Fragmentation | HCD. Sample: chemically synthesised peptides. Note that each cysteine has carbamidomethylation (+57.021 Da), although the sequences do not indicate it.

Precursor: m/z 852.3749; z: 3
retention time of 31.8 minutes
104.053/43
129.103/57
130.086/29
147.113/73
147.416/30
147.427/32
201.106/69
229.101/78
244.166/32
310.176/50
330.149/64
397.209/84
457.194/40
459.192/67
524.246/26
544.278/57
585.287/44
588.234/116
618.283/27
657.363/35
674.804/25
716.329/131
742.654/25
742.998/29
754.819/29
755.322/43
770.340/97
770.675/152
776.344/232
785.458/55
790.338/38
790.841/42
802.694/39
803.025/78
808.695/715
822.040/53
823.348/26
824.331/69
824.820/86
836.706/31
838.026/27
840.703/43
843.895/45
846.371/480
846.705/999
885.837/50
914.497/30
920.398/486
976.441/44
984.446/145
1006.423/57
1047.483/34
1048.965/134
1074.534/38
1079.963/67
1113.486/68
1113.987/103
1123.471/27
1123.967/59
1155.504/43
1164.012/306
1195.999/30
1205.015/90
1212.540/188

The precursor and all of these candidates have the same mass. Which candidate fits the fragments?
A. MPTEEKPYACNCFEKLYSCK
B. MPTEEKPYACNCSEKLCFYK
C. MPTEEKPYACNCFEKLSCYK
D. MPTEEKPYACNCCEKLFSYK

Answer: D
Match counts for b and y ions: 20 for A, 22 for B, 22 for C and 30 for D.

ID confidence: 0.99
Ion assignments: Imm-M = 104.053 | y1-H2O = 129.103 | y1-NH3 = 130.086 | y1 = 147.113 | a2 = 201.106 | b2 = 229.101 | y2 = 310.176 | b3 = 330.149 | y3 = 397.209 | internal PTEE = 457.194 | b4 = 459.192 | b9++ = 524.246 | y4 = 544.278 | internal PTEEK = 585.287 | b5 = 588.234 | y5 = 657.363 | y10++ = 674.804 | b6 = 716.329 | y11++ = 754.819 | y11++ isotope = 755.322 | y18+++ = 776.344 | y6 = 785.458 | y12++ = 790.338 | y12++ isotope = 790.841 | y19+++ = 808.695 | parent-H2O+++ = 846.371 | parent-NH3+++ = 846.705 | b14++ = 885.837 | y7 = 914.497 | y14++ = 920.398 | b8 = 976.441 | y15++ = 984.446 | b16++ = 1006.423 | b9 = 1047.483 | y16++ = 1048.965 | y8 = 1074.534 | b17++ = 1079.963 | y17++ = 1113.486 | y17++ isotope = 1113.987 | b18++ = 1123.471 | b18++ isotope = 1123.967 | y18-NH3++ = 1155.504 | y18++ = 1164.012 | b19-H2O++ = 1195.999 | b19++ = 1205.015 | y19++ = 1212.540